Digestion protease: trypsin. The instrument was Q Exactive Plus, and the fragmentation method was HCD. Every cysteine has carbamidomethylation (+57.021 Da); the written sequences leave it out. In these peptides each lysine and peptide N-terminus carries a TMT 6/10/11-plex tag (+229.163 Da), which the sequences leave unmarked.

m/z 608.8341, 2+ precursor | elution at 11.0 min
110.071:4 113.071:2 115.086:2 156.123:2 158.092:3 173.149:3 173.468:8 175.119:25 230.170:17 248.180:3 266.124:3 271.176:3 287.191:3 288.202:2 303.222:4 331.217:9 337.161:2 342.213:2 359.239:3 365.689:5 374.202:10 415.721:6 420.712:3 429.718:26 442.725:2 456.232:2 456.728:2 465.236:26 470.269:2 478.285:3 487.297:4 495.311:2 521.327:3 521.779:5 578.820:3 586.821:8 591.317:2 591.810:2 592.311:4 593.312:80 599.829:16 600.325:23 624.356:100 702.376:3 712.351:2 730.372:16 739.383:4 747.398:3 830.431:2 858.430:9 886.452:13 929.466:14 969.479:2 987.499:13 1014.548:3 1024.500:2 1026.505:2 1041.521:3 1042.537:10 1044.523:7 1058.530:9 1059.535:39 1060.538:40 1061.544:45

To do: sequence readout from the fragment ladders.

Converting the precursor at m/z 608.8341 (2+) to neutral mass gives 1215.654 Da.

y ladder, starting at 19.018 for water plus a proton, read from the C-terminus:
y1 175.119: +156.101 = R
y2 288.202: +113.083 = L/I
y3 359.239: +71.037 = A
y4 487.297: +128.058 = Q
y5 624.356: +137.059 = H
y6 739.383: +115.027 = D
y7 886.452: +147.069 = F
Mass difference, last y ion to MH+: 330.21 = T with the terminal +229.16

Take a proton (1.007) as the start and read the b series from the N-terminus:
b1 331.217: +330.210 = T with the terminal +229.16
b2 478.285: +147.068 = F
b3 593.312: +115.027 = D
b4 730.372: +137.060 = H
b5 858.430: +128.058 = Q
b6 929.466: +71.036 = A
From the last b ion to the whole peptide (MH+ - H2O): 269.18 = perhaps L/I + R (order unknown)

Peptide match TFDHQALR; calc. mass 1215.656 Da. Caveat: nothing in these steps tells L from I.

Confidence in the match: 99%
Peak labels:
110.071  imm(H)
158.092  y1-NH3+
175.119  y1+
230.170  tag ion
266.124  int HQ
271.176  y2-NH3+
288.202  y2+
303.222  a1+
331.217  b1+
337.161  int HQA
342.213  y3-NH3+
359.239  y3+
365.689  b4++
420.712  b5-H2O++
429.718  b5++
456.232  b6-H2O++
456.728  b6-NH3++
465.236  b6++
470.269  y4-NH3+
478.285  b2+
487.297  y4+
521.779  b7++
593.312  b3+
599.829  precursor-H2O++
600.325  precursor-NH3++
624.356  y5+
702.376  a4+
730.372  b4+
739.383  y6+
830.431  a5+
858.430  b5+
886.452  y7+
929.466  b6+